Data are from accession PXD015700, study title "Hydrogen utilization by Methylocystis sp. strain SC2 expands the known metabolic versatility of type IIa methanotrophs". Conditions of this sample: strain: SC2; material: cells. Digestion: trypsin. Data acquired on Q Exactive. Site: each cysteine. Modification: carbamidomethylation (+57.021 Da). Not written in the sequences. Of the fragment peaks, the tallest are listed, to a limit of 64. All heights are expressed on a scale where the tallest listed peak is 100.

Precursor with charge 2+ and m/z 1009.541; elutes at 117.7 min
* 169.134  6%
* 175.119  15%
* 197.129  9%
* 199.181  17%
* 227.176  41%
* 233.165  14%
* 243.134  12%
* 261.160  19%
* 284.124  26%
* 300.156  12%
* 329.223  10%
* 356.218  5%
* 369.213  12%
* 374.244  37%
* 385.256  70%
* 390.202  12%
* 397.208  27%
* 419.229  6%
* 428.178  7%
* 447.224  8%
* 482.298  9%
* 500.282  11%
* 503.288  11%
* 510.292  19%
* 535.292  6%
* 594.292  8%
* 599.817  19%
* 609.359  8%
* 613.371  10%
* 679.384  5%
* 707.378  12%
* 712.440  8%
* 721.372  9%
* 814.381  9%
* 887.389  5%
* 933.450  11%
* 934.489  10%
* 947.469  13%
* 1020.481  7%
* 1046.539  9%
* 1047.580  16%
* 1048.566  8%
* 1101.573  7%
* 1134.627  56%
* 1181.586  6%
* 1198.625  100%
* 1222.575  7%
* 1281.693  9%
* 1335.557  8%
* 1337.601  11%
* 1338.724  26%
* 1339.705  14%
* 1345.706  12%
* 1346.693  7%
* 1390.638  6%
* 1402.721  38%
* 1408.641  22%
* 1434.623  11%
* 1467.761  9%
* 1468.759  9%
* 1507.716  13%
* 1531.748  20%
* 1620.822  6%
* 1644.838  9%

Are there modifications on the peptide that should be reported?
Yes, report oxidation on M10.

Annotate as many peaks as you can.
ion	m/z
y1	175.119
a2	199.181
b2	227.176
int(LF-CO)	233.165
int(LE)	243.134
int(LF)	261.160
int(LEG)	300.156
b3	374.244
y3	385.256
int(FLE)	390.202
int(FLEG)	447.224
y4	500.282
int(LFLE)	503.288
y10++	599.817
y5	613.371
y6	712.440
y9	1101.573
y10-CH4SO	1134.627
y10-NH3	1181.586
y10	1198.625
y11-CH4SO	1281.693
y12-CH4SO	1338.724
y11	1345.706
y12	1402.721
y13-CH4SO	1467.761
y13-CH4SO 13C	1468.759
y13	1531.748
y14	1644.838

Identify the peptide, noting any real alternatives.
ILFLEGFPNM[Oxidation]QVLDPLR - 99%